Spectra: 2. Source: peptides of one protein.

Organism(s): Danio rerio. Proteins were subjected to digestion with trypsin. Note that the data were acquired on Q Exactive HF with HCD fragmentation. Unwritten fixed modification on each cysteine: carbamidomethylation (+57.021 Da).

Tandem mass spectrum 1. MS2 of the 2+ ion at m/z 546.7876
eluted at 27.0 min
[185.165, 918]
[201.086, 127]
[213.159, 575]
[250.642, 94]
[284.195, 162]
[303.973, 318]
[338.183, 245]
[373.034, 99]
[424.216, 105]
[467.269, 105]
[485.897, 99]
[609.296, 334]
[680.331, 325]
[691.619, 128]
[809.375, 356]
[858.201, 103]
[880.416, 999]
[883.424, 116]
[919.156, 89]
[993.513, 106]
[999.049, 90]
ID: VLAEAGGANYK
P(correct): 99%
Peaks accounted for: 185.165 [a2] | 201.086 [int(AE)] | 213.159 [b2] | 284.195 [b3] | 424.216 [y3] | 609.296 [y6] | 680.331 [y7] | 809.375 [y8] | 880.416 [y9]

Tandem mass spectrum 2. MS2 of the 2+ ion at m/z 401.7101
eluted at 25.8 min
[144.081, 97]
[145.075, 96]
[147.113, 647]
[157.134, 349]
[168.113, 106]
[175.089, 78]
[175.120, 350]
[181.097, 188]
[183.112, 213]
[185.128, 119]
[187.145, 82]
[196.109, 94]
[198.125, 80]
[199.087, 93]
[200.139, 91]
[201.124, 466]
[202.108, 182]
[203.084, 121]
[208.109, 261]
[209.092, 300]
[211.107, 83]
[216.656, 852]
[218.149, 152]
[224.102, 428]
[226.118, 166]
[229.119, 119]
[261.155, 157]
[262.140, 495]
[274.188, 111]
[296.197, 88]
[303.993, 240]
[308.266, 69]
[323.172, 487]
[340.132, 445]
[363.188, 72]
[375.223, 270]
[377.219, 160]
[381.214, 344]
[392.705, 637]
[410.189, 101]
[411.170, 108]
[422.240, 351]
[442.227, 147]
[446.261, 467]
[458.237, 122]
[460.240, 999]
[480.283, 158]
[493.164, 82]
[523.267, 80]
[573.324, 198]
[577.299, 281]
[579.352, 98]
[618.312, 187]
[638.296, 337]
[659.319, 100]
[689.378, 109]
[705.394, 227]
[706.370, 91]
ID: QPMALDK
P(correct): 99%
Peaks accounted for: 147.113 [y1] | 198.125 [a2] | 208.109 [b2-18] | 209.092 [b2-17] | 226.118 [b2] | 262.140 [y2] | 340.132 [b3-17] | 375.223 [y3] | 392.705 [parent-18(2+)] | 410.189 [b4-18] | 411.170 [b4-17] | 446.261 [y4] | 523.267 [b5-18] | 577.299 [y5] | 638.296 [b6-18]

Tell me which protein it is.
Elongation factor Tu (tufm, Q5BJ17).

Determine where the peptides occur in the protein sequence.
VLAEAGGANYK (75-85), QPMALDK (407-413).

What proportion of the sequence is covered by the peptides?
They cover 18 of 448 residues (4%).